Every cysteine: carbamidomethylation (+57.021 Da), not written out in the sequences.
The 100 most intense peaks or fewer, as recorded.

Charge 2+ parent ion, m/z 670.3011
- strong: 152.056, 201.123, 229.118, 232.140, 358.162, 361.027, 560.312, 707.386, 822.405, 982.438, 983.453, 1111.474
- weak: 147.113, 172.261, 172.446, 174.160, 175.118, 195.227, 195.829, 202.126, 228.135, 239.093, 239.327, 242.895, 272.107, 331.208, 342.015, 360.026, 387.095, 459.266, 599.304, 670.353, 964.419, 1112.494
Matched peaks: 175.118 -> y1+, 201.123 -> a2+, 202.126 -> a2+ iso1, 228.135 -> int QV, 229.118 -> b2+, 232.140 -> y2+, 331.208 -> y3+, 358.162 -> b3+, 459.266 -> y4+, 560.312 -> y5+, 707.386 -> y6+, 822.405 -> y7+, 964.419 -> y8-H2O+, 982.438 -> y8+, 1111.474 -> y9+
Match: DLECDFTQVGR
Conf.: high
Modifications: only the fixed ones; Calculated monoisotopic mass: 1338.5874 Da; Precursor error: +0.2 ppm; Explained intensity: 72%; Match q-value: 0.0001; Protein: phosphoglucomutase (alpha-D-glucose-1,6-bisphosphate-dependent) (pgm-1, Q21742); Protein's organism: Caenorhabditis elegans; Order not fixed by the main ion series: D1-L2

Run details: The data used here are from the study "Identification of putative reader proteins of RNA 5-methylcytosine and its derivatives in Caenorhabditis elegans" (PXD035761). Taxonomy: Caenorhabditis elegans. Experimental condition: material: whole worm lysate, RNA bait pulldown; time: gravid adult; medium: NGM plates with E. coli HB101. Digestion was done with trypsin. Run on Q Exactive. Fragment peaks have been charge-reduced to 1+ wherever their charge could be determined.